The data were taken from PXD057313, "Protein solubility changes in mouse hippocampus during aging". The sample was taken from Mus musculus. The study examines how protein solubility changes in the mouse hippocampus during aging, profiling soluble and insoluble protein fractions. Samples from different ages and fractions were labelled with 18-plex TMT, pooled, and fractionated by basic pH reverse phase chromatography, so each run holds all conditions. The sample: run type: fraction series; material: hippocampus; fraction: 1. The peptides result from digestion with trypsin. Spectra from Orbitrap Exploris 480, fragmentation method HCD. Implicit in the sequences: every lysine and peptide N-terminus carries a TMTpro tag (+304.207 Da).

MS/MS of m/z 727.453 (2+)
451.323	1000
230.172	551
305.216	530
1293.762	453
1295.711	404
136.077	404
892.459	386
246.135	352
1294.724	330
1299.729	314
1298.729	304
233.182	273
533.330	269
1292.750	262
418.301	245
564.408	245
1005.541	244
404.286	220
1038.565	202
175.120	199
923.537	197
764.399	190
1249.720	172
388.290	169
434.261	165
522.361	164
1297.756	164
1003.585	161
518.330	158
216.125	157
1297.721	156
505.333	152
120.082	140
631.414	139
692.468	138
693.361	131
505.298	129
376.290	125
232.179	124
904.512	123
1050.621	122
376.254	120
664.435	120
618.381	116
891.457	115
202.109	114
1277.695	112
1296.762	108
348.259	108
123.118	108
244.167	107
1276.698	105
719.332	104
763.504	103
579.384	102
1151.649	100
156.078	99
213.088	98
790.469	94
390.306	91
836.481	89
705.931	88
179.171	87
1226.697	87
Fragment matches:
* 451.323 = y1 +K
* 664.435 = y3 +NV
* 836.481 = y5 +GD
* 1050.621 = y7 +TL
* 404.286 = b1 +V
* 505.333 = b2 +T
* 790.469 = b5 +LGD
* 904.512 = b6 +N
* 1003.585 = b7 +V
* 376.290 = a1
* 305.216 = tag ion
ID: VTLGDNVK (0.99)
Monoisotopic mass: 1452.8797 Da
Share of listed intensity explained: 21%
Backbone bonds with an ion: 6 of 7
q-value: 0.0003
Residues whose order the peaks leave open: G4-D5